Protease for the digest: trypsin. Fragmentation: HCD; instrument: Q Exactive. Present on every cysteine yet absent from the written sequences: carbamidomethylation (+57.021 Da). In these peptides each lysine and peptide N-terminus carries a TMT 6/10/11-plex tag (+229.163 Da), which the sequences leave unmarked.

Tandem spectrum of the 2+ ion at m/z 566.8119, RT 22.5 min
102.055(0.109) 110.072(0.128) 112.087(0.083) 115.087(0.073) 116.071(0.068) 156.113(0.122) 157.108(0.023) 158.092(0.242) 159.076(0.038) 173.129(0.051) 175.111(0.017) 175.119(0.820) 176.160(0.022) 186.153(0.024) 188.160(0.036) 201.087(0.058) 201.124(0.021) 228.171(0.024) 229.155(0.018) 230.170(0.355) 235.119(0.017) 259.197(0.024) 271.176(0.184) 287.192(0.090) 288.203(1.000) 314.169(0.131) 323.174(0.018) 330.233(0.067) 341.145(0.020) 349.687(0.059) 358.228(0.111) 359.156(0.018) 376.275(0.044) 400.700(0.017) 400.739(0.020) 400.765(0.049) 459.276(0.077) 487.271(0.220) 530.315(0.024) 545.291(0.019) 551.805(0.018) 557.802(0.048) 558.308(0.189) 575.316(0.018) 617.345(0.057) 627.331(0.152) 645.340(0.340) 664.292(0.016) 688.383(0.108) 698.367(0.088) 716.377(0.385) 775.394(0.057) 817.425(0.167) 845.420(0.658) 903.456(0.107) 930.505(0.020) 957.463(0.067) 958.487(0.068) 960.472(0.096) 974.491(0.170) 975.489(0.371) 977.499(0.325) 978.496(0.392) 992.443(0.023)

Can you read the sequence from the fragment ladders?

The precursor at m/z 566.8119 with charge 2+ has a neutral mass of 1131.609 Da.

With water plus a proton (19.018) as the starting point, the y ladder from the C-terminus reads:
y1 175.119: +156.101 = R
y2 288.203: +113.084 = L/I
y 575.316: +287.113 = a gap (could be T + W, in either order)
y 775.394: +200.078 = a gap (could be A + E, in either order)
Difference between MH+ and the last y ion: 357.22 = a gap (could be Q, or A + G, after taking off the terminal +229.16, in either order)

b fragments, read from the N-terminus, starting with one proton (1.007):
b1 287.192: +286.185 = G with the terminal +229.16
b2 358.228: +71.036 = A
b3 487.271: +129.043 = E
b4 558.308: +71.037 = A
b5 645.340: +87.032 = S
b6 716.377: +71.037 = A
b7 845.420: +129.043 = E
From the final b ion to the full peptide (MH+, water subtracted): 269.19 = a gap (could be L/I + R, in either order)

So the match is GAEASAELR, and its mass works out to 1131.609 Da. The steps do not tell L from I, so the letters chosen there are not shown by the ladders.

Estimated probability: 99%
Peak identities: y1+ +R at 175.119; y2+ +L at 288.203; y5+ +SAE at 575.316; y7+ +EA at 775.394; b1+ +G at 287.192; b2+ +A at 358.228; b3+ +E at 487.271; b4+ +A at 558.308; b5+ +S at 645.340; b6+ +A at 716.377; b7+ +E at 845.420; y1-H2O+ at 157.108; y1-NH3+ at 158.092; y2-NH3+ at 271.176; b5-H2O+ at 627.331; b6-H2O+ at 698.367; a1+ at 259.197; a2+ at 330.233; a3+ at 459.276; a4+ at 530.315; a5+ at 617.345; a6+ at 688.383; a7+ at 817.425; precursor-H2O++ at 557.802; AS internal at 159.076; AE internal at 201.087; AEL internal at 314.169; AEAS internal at 359.156; imm. E at 102.055; imm. R-NH3 at 112.087; cleaved tag at 230.170